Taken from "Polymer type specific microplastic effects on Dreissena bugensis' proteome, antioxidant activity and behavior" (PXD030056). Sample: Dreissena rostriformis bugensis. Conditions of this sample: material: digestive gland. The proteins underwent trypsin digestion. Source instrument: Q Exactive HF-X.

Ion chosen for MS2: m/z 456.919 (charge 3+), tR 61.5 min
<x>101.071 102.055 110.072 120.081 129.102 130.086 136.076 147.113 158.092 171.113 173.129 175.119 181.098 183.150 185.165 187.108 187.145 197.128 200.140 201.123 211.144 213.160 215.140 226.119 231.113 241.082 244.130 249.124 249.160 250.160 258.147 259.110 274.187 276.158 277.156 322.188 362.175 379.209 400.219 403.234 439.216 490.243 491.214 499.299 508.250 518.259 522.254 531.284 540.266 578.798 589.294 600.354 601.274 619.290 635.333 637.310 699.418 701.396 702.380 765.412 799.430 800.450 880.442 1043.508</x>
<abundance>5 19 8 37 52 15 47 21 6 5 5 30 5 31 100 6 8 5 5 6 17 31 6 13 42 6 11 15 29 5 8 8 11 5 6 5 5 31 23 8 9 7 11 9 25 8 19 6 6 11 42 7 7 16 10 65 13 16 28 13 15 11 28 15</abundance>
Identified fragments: 147.113 -> y1 +K | 276.158 -> y2 +E | 439.216 -> y3 +Y | 540.266 -> y4 +T | 637.310 -> y5 +P | 765.412 -> y6 +K | 880.442 -> y7 +D | 1043.508 -> y8 +Y | 522.254 -> y8++ | 578.798 -> y9++ +L | 213.160 -> b2 +LV | 129.102 -> y1-H2O | 130.086 -> y1-NH3 | 258.147 -> y2-H2O | 185.165 -> a2 | 491.214 -> int(PTYE) | 102.055 -> immonium E | 136.076 -> immonium Y
Leading candidate: LVLYDKPTYEK 0.99
Modifications: none
Elemental formula: C65H101N13O19
From protein: 40S ribosomal protein S25 (DPMN_079627, A0A9D3YTG2)
Neutral mass: 1367.735 Da
Cleavage: one end was not made by the enzyme